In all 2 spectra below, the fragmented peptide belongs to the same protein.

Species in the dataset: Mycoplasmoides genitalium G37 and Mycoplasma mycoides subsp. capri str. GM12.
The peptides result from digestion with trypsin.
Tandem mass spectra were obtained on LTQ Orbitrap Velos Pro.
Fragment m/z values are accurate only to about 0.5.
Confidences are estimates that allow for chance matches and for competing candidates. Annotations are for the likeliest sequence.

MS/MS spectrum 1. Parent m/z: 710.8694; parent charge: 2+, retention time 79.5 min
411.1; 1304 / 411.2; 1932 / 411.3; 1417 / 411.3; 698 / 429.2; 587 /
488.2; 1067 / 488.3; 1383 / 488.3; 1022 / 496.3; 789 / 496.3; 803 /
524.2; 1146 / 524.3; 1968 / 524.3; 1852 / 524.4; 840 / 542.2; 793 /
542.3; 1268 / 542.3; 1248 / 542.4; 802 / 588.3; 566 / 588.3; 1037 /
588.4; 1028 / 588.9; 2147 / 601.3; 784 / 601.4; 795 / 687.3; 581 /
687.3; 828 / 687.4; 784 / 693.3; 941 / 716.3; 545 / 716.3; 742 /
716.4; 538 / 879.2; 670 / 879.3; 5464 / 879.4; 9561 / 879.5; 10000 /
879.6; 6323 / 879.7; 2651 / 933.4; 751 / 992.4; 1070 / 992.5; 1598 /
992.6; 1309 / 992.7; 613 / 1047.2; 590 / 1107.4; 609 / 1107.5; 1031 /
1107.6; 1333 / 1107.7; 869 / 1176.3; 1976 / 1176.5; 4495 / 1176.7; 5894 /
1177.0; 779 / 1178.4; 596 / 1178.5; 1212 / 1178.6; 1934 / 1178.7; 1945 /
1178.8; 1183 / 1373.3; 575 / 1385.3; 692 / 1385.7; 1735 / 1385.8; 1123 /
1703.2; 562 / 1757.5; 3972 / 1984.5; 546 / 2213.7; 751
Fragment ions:
y_4 488.3
y_5 601.4
y_6 716.3
y_7 879.5
y_8 992.5
y_9 1107.6
y_10 1178.7
b_4 429.2
b_5 542.3
b_8 933.4
b_4-H2O 411.2
b_5-H2O 524.3
b_6-H2O 687.3
Peptide candidates:
  EIADIYDLNNLK 99%

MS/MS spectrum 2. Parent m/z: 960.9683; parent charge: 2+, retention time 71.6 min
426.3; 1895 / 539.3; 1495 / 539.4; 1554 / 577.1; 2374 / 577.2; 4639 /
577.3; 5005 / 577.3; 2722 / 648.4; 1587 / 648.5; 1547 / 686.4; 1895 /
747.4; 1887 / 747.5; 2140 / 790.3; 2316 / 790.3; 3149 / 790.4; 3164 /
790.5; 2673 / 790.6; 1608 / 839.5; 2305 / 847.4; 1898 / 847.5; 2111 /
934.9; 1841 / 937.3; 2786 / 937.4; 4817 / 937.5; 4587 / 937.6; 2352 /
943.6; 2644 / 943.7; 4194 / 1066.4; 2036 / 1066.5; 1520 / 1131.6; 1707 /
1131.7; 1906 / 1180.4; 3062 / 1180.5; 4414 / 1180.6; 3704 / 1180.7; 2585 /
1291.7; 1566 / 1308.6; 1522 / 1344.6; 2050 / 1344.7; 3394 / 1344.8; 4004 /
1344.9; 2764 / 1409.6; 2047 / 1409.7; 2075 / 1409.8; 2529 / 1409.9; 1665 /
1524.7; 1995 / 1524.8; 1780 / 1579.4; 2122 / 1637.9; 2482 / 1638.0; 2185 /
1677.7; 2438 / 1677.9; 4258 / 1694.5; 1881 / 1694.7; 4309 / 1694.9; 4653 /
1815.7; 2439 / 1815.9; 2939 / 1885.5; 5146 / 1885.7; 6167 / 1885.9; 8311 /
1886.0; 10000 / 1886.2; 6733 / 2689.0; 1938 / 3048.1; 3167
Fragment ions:
y_5 577.3
y_7 790.4
y_8 937.4
y_9 1066.4
y_10 1180.5
y_11 1308.6
y_12 1409.8
y_13 1524.7
y_14 1637.9
y_15 1694.9
b_10 1131.7
b_12 1344.8
y_11-NH3 1291.7
y_15-NH3 1677.7
Peptide candidates:
  IIGLDTQNEFNVDNNSK 99%

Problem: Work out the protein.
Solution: Phenylalanine--tRNA ligase beta subunit (pheT, Q6MT18, Mycoplasma mycoides).

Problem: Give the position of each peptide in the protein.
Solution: IIGLDTQNEFNVDNNSK (315-331), EIADIYDLNNLK (574-585).

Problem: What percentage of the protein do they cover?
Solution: Coverage = 29/794 residues = 4%.